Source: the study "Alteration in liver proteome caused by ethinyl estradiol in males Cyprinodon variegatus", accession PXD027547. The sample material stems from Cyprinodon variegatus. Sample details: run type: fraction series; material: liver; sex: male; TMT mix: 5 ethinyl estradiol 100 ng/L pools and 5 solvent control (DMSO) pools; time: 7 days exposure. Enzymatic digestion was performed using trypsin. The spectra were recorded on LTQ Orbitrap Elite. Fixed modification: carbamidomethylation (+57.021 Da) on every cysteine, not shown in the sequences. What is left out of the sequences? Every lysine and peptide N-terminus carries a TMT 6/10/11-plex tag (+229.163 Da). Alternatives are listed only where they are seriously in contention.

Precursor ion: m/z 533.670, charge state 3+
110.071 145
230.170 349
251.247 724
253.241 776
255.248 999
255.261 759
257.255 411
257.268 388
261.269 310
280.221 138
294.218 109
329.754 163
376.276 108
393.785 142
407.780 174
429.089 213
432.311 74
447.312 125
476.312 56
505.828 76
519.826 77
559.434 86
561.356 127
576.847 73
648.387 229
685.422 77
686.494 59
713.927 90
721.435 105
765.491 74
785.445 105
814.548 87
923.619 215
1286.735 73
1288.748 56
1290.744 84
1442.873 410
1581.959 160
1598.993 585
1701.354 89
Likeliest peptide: KVQHSNAK [secure]
Modifications: only the fixed ones; Formula: C62[13C]12H126N17[15N]3O18; Monoisotopic mass: 1597.9873 Da; Matched intensity: 27%; Bonds covered: 7 of 7; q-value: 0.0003; Neutral mass: 1597.988 Da
Fragment matches:
110.071 145 imm. H
230.170 349 cleaved tag
251.247 724 unknown
253.241 776 unknown
255.248 999 unknown
255.261 759 unknown
257.255 411 unknown
257.268 388 unknown
261.269 310 unknown
280.221 138 unknown
294.218 109 b1++
329.754 163 unknown
376.276 108 y1
393.785 142 unknown
407.780 174 b3++
429.089 213 unknown
432.311 74 unknown
447.312 125 y2
476.312 56 b4++
505.828 76 unknown
519.826 77 b5++
559.434 86 a1
561.356 127 y3
576.847 73 b6++
648.387 229 y4
685.422 77 unknown
686.494 59 b2
713.927 90 unknown
721.435 105 unknown
765.491 74 unknown
785.445 105 y5
814.548 87 b3
923.619 215 unknown
1286.735 73 unknown
1288.748 56 unknown
1290.744 84 unknown
1442.873 410 unknown
1581.959 160 unknown
1598.993 585 parent
1701.354 89 unknown